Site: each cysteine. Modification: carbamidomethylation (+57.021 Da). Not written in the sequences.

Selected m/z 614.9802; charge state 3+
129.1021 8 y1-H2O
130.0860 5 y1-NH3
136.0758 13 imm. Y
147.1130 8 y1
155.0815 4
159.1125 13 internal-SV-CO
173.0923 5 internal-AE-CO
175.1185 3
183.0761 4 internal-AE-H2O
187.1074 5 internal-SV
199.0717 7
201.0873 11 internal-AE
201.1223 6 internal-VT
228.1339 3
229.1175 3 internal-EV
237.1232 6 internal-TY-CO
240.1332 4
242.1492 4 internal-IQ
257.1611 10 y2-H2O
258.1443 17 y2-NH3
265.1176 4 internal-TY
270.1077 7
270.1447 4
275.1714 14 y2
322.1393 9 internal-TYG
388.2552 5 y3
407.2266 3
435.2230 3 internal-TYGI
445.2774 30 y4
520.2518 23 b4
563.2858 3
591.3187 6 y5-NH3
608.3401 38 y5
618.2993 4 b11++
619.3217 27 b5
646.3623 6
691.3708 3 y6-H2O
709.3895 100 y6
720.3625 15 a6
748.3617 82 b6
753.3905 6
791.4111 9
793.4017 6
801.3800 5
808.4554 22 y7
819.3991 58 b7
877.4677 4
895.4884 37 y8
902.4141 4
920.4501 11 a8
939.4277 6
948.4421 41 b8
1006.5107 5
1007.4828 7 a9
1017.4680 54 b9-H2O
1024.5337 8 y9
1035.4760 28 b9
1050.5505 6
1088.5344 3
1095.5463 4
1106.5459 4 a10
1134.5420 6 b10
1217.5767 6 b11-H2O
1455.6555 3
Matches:
  YRAEVEAESVTYGIQK	confident, 99%
PTMs: none; Chemical formula: C81H127N21O28; Precursor mass error: +1.5 ppm; Bonds covered: 12 of 15; From protein: Pre-mRNA-processing factor 39 (SMACR_04574, A0A8S9A5R6); Protein positions: 209-224; Taxon: Sordaria macrospora; Residues the ladder does not order: Y1-E4

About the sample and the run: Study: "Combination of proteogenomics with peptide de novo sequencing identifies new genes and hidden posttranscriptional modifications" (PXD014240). Sampled organism(s): Sordaria macrospora. Recorded for this sample: strain: R19027 (wild type); genotype: wild type; genome: PRJNA391581; material: mycelium; time: 7 days; medium: BMM liquid medium; method: trypsin digestion, pH 8. The protease here was trypsin.